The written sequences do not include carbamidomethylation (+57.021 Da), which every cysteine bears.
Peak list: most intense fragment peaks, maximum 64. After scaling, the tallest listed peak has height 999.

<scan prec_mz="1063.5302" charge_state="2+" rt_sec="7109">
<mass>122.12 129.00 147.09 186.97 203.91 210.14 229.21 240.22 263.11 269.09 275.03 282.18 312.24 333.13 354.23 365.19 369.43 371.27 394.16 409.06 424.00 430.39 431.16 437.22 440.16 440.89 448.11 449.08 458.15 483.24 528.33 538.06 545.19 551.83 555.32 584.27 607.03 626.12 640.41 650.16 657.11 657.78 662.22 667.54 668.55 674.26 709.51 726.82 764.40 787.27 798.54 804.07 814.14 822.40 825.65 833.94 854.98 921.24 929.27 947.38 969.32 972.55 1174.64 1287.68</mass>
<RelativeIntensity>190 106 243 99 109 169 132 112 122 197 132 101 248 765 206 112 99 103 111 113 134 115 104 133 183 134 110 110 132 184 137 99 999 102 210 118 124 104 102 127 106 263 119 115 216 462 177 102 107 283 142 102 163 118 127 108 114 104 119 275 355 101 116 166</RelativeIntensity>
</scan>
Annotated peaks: {"y3 +GTR": 333.13, "y4 +D": 448.11, "y5 +P": 545.19, "y6 +E": 674.26, "y7 +L": 787.27, "y8 +C": 947.38, "y10 +NL": 1174.64, "y11 +L": 1287.68, "b3 +GNP": 269.09, "b5 +LT": 483.24, "b4-NH3": 365.19, "b8-NH3": 822.40, "a4": 354.23}
Peptide: GNPLTQDILNLCLEPDGTR (high)
Modified residues: only the fixed ones
Precursor mass error: -0.7 ppm
Explained intensity: 36%
Backbone bonds with an ion: 10 of 18
Protein: CCR4-NOT transcription complex subunit 6 (Cnot6, Q8K3P5)
Precursor neutral mass: 2125.046 Da

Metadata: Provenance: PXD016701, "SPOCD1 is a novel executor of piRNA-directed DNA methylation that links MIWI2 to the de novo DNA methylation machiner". The sample was prepared from Mus musculus. The sample: material: foetal testis; time: embryonic day 16.5; genotype: wild type; treatment: benzonase; extract: anti-HA immunoprecipitation. Protein cleavage by trypsin. The mass spectrometer used was Orbitrap Fusion Lumos, with HCD as the fragmentation method. Expect fragment mass errors of up to 0.5 m/z.